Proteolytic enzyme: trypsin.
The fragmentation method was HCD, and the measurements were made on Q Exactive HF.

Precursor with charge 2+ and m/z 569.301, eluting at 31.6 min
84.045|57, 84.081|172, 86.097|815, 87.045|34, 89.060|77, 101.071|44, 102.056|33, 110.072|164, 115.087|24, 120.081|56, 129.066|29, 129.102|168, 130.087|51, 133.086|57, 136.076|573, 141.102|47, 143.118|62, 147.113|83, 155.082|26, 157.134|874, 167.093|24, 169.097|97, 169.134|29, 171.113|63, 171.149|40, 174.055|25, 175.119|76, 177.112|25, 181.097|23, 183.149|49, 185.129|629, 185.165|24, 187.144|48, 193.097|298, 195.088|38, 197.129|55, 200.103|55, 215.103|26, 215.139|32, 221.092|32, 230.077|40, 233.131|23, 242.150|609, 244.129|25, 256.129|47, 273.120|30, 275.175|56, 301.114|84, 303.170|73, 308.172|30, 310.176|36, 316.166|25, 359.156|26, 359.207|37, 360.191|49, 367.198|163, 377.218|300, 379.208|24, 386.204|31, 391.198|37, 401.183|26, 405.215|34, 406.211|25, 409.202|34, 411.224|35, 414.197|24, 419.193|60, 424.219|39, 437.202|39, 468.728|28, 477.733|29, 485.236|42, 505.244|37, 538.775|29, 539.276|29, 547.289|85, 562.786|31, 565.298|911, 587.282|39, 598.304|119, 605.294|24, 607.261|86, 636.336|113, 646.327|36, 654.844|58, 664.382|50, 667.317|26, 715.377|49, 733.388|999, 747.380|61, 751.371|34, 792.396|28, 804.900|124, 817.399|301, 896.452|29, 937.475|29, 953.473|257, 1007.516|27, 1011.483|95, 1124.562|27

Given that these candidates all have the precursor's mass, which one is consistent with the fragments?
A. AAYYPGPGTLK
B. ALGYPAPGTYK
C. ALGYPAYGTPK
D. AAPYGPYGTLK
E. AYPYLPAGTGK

Best fit: B
b and y ion matches: 1 for A, 12 for B, 10 for C, 1 for D and 1 for E.

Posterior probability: 0.99
Peaks accounted for:
  84.081 immonium K-17
  86.097 immonium L/I
  129.102 y1-18
  130.087 y1-17
  136.076 immonium Y
  141.102 internal-PA-28
  143.118 internal-LG-28
  147.113 y1
  155.082 internal-PG
  157.134 a2
  169.097 internal-PA
  171.113 internal-LG
  185.129 b2
  193.097 internal-GY-28
  221.092 internal-GY
  242.150 b3
  256.129 internal-PGT
  310.176 y2
  367.198 y7(2+)
  377.218 a4
  405.215 b4
  411.224 y3
  419.193 internal-PGTY
  424.219 internal-PAPGT
  468.728 y9-17(2+)
  547.289 y5-18
  565.298 y5
  587.282 internal-PAPGTY
  636.336 y6
  715.377 y7-18
  733.388 y7
  896.452 y8
  953.473 y9